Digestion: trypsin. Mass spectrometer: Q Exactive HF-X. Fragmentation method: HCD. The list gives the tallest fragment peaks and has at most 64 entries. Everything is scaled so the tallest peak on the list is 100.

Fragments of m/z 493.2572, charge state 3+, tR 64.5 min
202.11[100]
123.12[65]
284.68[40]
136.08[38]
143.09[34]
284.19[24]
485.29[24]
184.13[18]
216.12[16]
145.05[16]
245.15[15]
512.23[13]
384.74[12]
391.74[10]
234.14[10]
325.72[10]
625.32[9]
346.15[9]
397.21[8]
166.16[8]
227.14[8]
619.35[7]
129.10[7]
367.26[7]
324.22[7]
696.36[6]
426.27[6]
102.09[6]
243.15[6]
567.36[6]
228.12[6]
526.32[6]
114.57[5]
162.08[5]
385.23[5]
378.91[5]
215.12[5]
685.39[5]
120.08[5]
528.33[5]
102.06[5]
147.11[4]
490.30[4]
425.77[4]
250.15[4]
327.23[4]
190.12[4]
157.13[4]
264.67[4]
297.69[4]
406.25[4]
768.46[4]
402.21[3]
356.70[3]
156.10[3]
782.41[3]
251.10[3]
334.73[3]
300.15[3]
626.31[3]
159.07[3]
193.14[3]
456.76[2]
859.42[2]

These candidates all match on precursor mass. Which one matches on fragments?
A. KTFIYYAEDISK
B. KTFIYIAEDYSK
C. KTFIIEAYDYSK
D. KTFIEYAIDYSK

D, i.e. KTFIEYAIDYSK. For the b and y ions, the match counts are 3 for A, 5 for B, 5 for C and 10 for D.

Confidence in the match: 0.99
Interpreted peaks: 147.11 -> y1, 234.14 -> y2, 397.21 -> y3, 512.23 -> y4, 625.32 -> y5, 696.36 -> y6, 859.42 -> y7, 490.30 -> b4, 619.35 -> b5, 782.41 -> b6, 129.10 -> y1-H2O, 102.06 -> E immonium, 120.08 -> F immonium, 136.08 -> Y immonium